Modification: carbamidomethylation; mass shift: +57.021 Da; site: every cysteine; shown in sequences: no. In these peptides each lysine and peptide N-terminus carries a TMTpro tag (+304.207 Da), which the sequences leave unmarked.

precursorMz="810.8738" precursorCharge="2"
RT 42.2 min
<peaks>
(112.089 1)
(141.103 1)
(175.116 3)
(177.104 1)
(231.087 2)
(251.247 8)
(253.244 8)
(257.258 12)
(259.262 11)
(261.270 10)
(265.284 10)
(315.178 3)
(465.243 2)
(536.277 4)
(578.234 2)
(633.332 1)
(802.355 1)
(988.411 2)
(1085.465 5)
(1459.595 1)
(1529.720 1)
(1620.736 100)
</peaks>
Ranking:
1) CAPPPTDCEGGR, high, 90%
Cleavages seen: 5 of 11
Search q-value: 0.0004
Species: Cricetulus griseus
Observed mass: 1619.733 Da
Peaks accounted for: {"175.116": "y1", "465.243": "b1", "536.277": "b2", "578.234": "y5", "633.332": "b3", "802.355": "p-NH3²⁺", "988.411": "y9", "1085.465": "y10", "1620.736": "p"}

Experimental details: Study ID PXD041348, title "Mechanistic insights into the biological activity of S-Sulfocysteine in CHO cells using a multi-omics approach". Material from Cricetulus griseus was analysed. Recorded for this sample: run type: fraction series; strain: CHO-K1 GS; material: cells; extract: tryptic peptides, high pH reversed-phase fraction; fraction: fraction 1. Digestion enzyme: trypsin. Instrument for these spectra: timsTOF Pro.